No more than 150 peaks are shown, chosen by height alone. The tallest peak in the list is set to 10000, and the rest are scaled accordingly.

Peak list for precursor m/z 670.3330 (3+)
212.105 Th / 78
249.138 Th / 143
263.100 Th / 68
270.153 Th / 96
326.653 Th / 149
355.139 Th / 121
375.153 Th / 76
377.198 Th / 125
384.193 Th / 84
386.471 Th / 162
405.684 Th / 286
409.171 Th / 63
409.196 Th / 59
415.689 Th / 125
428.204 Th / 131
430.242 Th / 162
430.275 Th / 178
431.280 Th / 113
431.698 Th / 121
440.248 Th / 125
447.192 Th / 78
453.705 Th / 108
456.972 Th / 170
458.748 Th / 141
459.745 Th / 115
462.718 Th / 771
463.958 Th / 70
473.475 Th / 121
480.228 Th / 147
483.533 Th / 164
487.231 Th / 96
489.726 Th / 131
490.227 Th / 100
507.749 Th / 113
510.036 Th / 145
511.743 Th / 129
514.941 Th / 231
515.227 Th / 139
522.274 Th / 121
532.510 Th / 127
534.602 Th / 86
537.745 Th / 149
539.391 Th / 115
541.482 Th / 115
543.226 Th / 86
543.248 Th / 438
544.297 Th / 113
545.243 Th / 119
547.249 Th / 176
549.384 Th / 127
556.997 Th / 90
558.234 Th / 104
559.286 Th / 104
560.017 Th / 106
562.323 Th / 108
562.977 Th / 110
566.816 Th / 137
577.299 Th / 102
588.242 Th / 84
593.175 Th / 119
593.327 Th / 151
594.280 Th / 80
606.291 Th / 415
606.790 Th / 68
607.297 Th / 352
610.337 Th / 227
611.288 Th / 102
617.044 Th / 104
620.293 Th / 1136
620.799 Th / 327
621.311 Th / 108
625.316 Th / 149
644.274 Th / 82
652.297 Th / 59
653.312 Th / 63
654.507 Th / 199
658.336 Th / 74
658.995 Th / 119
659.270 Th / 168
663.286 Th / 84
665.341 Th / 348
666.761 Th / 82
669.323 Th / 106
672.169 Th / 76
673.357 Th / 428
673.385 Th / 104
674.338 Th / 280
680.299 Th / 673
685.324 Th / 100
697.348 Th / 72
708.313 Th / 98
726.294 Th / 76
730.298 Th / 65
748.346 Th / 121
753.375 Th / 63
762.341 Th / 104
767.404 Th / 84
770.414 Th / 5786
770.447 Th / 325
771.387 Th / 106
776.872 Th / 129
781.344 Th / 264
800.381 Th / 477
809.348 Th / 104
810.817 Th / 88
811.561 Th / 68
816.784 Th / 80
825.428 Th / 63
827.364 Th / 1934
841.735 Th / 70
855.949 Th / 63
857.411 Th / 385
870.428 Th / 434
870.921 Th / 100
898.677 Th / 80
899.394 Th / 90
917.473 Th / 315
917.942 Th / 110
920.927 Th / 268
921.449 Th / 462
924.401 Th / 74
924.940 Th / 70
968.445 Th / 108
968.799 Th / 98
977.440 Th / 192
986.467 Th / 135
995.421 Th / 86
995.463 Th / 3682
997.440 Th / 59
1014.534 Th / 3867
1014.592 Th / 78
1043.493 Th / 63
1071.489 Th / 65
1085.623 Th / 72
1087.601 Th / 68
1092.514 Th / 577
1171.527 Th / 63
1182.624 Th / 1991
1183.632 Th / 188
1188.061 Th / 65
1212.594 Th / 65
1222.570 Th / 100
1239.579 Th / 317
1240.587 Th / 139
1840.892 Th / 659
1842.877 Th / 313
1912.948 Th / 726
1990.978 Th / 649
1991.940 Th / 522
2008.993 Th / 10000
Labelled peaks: 430.275 (y4); 673.357 (y6 +NE); 770.414 (y7 +P); 917.473 (y8 +F); 1014.534 (y9 +P); 1182.624 (y11 +PA); 665.341 (y12^2 +F); 870.428 (y16^2); 1840.892 (y17 +T); 543.248 (b6); 680.299 (b7 +H); 827.364 (b8 +F); 462.718 (b9^2 +P); 995.463 (b10 +A); 1092.514 (b11 +P); 1239.579 (b12 +F); 620.293 (b12^2); 917.942 (b18^2); 377.198 (y7-17^2); 809.348 (b8-18); 453.705 (b9-18^2); 977.440 (b10-18); 537.745 (b11-18^2); 611.288 (b12-18^2); 781.344 (b15-18^2); 2008.993 (prec); 375.153 (int TSAD); 620.799 (b12^2 iso1); 1183.632 (y11 iso1); 1240.587 (b12 iso1)
Putative peptide: PATSADHFPAPFPNEIAAR
Confidence in the match: very strong, 99%
Formula: C91H133N25O27 | Explained intensity: 68% | Cleavages seen: 12 of 18 | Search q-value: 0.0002 | Source protein: Cytochrome c1 (CCNA_00507, A0A0H3C704) | Position in protein: 117-135 | Taxon: Caulobacter vibrioides | Neutral mass: 2007.977 Da | Order taken from the database: P1-A2, S4-D6, N14-E15, I16-A18

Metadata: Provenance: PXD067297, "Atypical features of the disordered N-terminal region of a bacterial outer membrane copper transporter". The analysed material came from Caulobacter vibrioides NA1000. Enzyme used for proteolysis: trypsin. These spectra were measured on timsTOF Pro.